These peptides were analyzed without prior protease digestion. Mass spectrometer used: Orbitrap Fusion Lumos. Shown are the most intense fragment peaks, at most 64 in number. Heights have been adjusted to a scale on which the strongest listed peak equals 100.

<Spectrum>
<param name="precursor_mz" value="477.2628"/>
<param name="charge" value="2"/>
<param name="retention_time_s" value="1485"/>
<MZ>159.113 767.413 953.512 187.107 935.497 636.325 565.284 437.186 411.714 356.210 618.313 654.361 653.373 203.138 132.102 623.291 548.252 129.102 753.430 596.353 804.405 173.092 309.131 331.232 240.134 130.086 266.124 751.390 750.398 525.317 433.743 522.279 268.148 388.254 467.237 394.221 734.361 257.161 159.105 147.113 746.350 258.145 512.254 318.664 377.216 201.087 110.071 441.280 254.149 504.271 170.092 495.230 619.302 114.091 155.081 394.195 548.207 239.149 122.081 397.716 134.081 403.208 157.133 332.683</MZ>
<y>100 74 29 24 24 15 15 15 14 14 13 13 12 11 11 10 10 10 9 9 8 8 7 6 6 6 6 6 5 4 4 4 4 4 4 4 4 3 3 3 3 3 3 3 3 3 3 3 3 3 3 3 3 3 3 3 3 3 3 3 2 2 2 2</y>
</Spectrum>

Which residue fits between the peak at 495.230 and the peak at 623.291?
Taking the difference yields 128.061, in agreement with glutamine (Q), residue mass 128.059.

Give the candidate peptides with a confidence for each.
SVNGHQKAL (secure, 99%)

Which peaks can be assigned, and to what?
a2 at 159.113, y7 at 767.413, parent at 953.512, b2 at 187.107, int. NGHQ at 437.186, b8²⁺ at 411.714, y6 at 653.373, y2 at 203.138, y1 at 132.102, b6 at 623.291, y5 at 596.353, b8-H2O at 804.405, int. NGH at 309.131, y3 at 331.232, int. HQ at 266.124, b7 at 751.390, y7-NH3 at 750.398, y8²⁺ at 433.743, a5 at 467.237, int. HQK at 394.221, b7-NH3 at 734.361, int. QK at 257.161, immonium H at 110.071, y4-H2O at 441.280, b5 at 495.230, y1-H2O at 114.091

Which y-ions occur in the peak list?
y1, y2, y3, y5, y6, y7 and y8.